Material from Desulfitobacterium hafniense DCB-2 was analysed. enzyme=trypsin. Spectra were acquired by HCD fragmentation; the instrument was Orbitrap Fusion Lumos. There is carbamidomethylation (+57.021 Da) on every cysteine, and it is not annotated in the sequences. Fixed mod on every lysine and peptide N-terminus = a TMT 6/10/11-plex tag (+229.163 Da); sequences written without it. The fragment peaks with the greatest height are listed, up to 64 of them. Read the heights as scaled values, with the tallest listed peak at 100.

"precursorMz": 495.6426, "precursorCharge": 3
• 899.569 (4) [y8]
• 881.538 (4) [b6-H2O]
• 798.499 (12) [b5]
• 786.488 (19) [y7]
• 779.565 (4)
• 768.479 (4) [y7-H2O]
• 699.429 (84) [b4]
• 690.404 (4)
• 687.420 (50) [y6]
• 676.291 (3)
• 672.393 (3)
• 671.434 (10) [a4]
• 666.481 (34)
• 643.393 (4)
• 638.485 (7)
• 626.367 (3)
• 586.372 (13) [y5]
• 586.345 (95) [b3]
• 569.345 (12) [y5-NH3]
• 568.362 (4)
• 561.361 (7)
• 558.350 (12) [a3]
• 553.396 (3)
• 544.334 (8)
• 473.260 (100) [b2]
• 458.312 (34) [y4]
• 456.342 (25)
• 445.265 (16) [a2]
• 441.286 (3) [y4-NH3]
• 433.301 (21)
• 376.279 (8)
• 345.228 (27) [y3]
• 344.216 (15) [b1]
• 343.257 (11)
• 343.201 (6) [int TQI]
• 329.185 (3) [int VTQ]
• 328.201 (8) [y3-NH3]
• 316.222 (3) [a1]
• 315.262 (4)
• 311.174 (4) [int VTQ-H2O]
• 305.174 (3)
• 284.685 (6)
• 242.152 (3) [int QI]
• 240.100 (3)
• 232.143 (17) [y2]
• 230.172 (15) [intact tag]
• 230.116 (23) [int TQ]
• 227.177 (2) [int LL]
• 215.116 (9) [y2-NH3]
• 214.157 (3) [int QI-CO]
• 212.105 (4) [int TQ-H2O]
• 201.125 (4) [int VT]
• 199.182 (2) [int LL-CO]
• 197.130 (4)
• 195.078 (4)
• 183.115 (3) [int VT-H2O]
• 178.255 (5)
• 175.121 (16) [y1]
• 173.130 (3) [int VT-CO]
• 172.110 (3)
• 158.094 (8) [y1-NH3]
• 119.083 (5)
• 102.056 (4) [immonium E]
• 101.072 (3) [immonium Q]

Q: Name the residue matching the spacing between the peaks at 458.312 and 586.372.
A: For a gap of 128.060, the match is glutamine (Q), with residue mass 128.059.

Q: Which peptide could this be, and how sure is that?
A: NELLVTQILGR
Estimated probability: 0.99
Competing matches: none in contention

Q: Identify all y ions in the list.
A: y1, y2, y3, y4, y5, y6, y7 and y8.